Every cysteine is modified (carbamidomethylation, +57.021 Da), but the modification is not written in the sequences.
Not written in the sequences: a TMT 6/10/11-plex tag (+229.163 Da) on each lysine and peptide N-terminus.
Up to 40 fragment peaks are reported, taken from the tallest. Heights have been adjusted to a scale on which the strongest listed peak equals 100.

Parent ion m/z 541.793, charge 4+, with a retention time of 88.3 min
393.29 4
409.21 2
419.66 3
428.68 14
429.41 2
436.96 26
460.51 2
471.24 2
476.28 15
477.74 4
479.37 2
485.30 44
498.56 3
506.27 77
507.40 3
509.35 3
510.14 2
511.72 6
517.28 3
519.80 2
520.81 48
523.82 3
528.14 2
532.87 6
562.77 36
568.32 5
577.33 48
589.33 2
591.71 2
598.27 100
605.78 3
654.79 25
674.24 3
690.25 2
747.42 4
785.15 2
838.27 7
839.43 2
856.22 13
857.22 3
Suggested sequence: VNIDGGAIALGHPLGASGCR
Estimated confidence: probable, 90%
Modifications: only the fixed ones; Calculated mass: 2163.1422 Da; Cleavages seen: 5 of 19; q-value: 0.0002; From protein: Acetyl-CoA acetyltransferase, cytosolic (Acat2, Q8CAY6); Order not fixed by the main ion series: V1-D4, G5-A7, G11-R20
Annotation: 598.27 is y12++ | 506.27 is y10++ | 577.33 is b10++ | 520.81 is b9++ | 485.30 is b8++ | 562.77 is y11++ | 436.96 is y13+++ | 654.79 is y13++ | 428.68 is b7++ | 856.22 is b7 | 747.42 is y16++ | 857.22 is b7 iso1

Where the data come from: Sample species: Mus musculus. The enzyme used for digestion was trypsin. Tandem mass spectra were obtained by CID. Expect fragment mass errors of up to 0.5 m/z.